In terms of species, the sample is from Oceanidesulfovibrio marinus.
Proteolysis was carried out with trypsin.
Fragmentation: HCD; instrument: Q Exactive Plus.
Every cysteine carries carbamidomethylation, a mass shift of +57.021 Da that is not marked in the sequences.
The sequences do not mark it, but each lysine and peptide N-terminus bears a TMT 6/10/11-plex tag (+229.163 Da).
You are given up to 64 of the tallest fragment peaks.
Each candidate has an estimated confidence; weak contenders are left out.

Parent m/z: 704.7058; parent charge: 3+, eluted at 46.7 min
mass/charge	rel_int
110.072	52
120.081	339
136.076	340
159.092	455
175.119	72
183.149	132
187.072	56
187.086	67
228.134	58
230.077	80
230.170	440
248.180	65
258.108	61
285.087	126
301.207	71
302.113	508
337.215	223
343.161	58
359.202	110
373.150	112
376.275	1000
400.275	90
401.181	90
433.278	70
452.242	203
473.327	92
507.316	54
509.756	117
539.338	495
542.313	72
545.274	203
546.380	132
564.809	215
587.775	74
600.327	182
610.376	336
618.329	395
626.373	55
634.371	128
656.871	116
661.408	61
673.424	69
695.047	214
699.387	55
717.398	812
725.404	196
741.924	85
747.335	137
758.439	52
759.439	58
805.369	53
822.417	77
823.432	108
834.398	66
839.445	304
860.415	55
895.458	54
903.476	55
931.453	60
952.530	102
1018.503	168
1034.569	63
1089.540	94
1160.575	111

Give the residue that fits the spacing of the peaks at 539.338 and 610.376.
The difference is 71.038, which corresponds to alanine (A), residue mass 71.037.

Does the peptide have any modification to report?
No, none to report.

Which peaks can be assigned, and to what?
m/z 376.275: y1
m/z 539.338: y2
m/z 610.376: y3
m/z 725.404: y4
m/z 839.445: y5
m/z 952.530: y6
m/z 618.329: b4
m/z 717.398: b5
m/z 903.476: b6
m/z 1018.503: b7
m/z 1089.540: b8
m/z 1160.575: b9
m/z 822.417: y5-NH3
m/z 699.387: b5-H2O
m/z 187.072: internal DA
m/z 228.134: internal LN
m/z 230.077: internal ND
m/z 258.108: internal DAA
m/z 302.113: internal WD
m/z 343.161: internal LND
m/z 373.150: internal WDA
m/z 401.181: internal VWD
m/z 136.076: imm(Y)
m/z 159.092: imm(W)
m/z 230.170: whole tag

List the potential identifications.
  SATEVWDAALNDAYK 0.99

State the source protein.
DUF1311 domain-containing protein (E8L03_16810, A0ABX6NJU2), residues 72 to 86 (not unique: other genes encoding it, 1).

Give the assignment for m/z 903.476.
m/z 903.476 is due to b6, that is, the first 6 residues (SATEVW), charge 1+.